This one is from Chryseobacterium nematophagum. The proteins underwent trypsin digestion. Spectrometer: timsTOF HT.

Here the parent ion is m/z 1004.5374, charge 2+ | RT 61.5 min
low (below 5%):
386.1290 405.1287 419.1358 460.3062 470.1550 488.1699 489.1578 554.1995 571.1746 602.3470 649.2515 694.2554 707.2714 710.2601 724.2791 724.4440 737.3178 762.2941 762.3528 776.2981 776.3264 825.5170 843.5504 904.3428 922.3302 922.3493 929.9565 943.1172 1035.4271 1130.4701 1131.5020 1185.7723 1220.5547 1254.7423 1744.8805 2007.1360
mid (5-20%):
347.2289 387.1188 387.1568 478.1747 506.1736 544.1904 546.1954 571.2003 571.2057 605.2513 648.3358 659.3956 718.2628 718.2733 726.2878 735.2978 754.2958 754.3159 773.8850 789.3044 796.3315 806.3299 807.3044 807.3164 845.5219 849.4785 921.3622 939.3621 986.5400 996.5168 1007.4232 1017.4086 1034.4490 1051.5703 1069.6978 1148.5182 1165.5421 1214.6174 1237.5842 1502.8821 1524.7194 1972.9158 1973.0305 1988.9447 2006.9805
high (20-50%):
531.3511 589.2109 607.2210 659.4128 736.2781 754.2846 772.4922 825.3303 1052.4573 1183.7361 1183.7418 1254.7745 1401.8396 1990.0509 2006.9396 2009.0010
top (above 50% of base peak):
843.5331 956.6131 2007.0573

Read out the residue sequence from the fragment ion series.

Precursor neutral mass is 2007.060 Da (m/z 1004.5374, charge state 2+).

y series, read from the C-terminus, beginning at water plus a proton (19.018):
y(n) 347.2289: +328.2111 = residues left unassigned
y(n) 460.3062: +113.0773 = L/I
y(n) 531.3511: +71.0449 = A
y(n) 659.4128: +128.0617 = Q
y(n) 772.4922: +113.0794 = L/I
y(n) 843.5331: +71.0409 = A
y(n) 956.6131: +113.0800 = L/I
y(n) 1069.6978: +113.0847 = L/I
y(n) 1183.7418: +114.0440 = N
y(n) 1254.7745: +71.0327 = A
y(n) 1401.8396: +147.0651 = F
y(n) 1502.8821: +101.0425 = T
MH+ - last y ion: 505.19 = residues left unassigned

b series, read from the N-terminus, beginning at a proton (1.007):
b(n) 405.1287: +404.1214 = residues left unassigned
b(n) 506.1736: +101.0449 = T
b(n) 607.2210: +101.0474 = T
b(n) 754.2846: +147.0636 = F
b(n) 825.3303: +71.0457 = A
b(n) 939.3621: +114.0318 = N
b(n) 1052.4573: +113.0952 = L/I
b(n) 1165.5421: +113.0848 = L/I

What the steps support is [404.1214 Da]TTFANLLALQAL[328.2111 Da]; they leave the rest open. Read L as L or I.

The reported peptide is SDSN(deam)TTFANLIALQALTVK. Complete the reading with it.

404.1214 = SDSN(deam) (calculated 404.118)
328.2111 = TVK (calculated 328.211)
The whole peptide comes to 2007.052 Da, against 2007.060 measured.

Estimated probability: 0.95
Peak labels: 843.5331 [y8], 956.6131 [y9], 736.2781 [b7-18], 772.4922 [y7], 1052.4573 [b10], 531.3511 [y5], 825.3303 [b8], 589.2109 [b6-18], 1401.8396 [y13], 659.4128 [y6], 1254.7745 [y12], 607.2210 [b6], 1183.7418 [y11], 754.2846 [b7], 506.1736 [b5], 1069.6978 [y10], 939.3621 [b9], 1034.4490 [b10-18], 807.3164 [b8-18], 1148.5182 [b11-17], 347.2289 [y3], 921.3622 [b9-18], 1502.8821 [y14], 387.1188 [b4-18], 478.1747 [a5], 1165.5421 [b11], 405.1287 [b4], 1744.8805 [b17-18], 1035.4271 [b10-17], 922.3493 [b9-17], 488.1699 [b5-18], 460.3062 [y4], 825.5170 [y8-18]